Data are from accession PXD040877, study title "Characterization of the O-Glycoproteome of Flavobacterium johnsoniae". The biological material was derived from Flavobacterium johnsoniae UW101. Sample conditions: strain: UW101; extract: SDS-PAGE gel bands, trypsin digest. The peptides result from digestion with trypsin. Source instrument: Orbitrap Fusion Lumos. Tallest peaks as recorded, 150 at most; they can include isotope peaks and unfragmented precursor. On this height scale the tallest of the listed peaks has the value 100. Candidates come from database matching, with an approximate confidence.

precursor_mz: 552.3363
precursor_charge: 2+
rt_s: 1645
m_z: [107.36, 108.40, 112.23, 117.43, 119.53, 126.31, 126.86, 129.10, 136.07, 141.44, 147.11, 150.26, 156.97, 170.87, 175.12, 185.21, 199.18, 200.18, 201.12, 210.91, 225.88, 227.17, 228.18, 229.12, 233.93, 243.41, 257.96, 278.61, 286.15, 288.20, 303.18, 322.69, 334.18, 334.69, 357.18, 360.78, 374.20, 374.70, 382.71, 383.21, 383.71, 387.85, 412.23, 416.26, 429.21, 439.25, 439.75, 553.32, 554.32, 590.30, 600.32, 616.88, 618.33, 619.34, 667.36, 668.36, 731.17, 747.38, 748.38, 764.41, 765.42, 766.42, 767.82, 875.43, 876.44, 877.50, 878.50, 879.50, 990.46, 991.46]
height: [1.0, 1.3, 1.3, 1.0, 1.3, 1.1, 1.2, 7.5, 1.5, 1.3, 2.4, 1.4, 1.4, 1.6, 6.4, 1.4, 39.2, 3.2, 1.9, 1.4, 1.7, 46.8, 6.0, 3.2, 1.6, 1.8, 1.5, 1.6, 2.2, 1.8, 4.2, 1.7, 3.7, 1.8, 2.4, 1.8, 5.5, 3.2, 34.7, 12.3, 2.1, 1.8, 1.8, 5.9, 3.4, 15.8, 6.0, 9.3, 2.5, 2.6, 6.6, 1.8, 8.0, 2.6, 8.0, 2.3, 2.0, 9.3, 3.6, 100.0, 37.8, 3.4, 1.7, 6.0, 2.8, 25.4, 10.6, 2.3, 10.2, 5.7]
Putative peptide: ILLPNHQIR
Confidence in the match: 99%
Modifications: none
Elemental formula: C50H86N16O12
Calculated mass: 1102.6611 Da
Precursor mass error: -2.8 ppm
Share of listed intensity explained: 77%
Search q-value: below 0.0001
Source protein: histidine kinase (Fjoh_2316, A5FHH5)
Observed mass: 1102.658 Da
Residues whose order the peaks leave open: N5-H6
What each peak is: 175.12 is y_1+ | 288.20 is y_2+ | 416.26 is y_3+ | 667.36 is y_5+ | 334.18 is y_5++ | 764.41 is y_6+ | 382.71 is y_6++ | 877.50 is y_7+ | 439.25 is y_7++ | 227.17 is b_2+ | 747.38 is y_6-NH3+ | 374.20 is y_6-NH3++ | 199.18 is a_2+ | 590.30 is internal-PNHQI | 200.18 is a_2+ M+1 | 228.18 is b_2+ M+1 | 334.69 is y_5++ M+1 | 374.70 is y_6-NH3++ M+1 | 383.21 is y_6++ M+1 | 383.71 is y_6++ M+2 | 439.75 is y_7++ M+1 | 668.36 is y_5+ M+1 | 748.38 is y_6-NH3+ M+1 | 765.42 is y_6+ M+1 | 766.42 is y_6+ M+2 | 878.50 is y_7+ M+1 | 879.50 is y_7+ M+2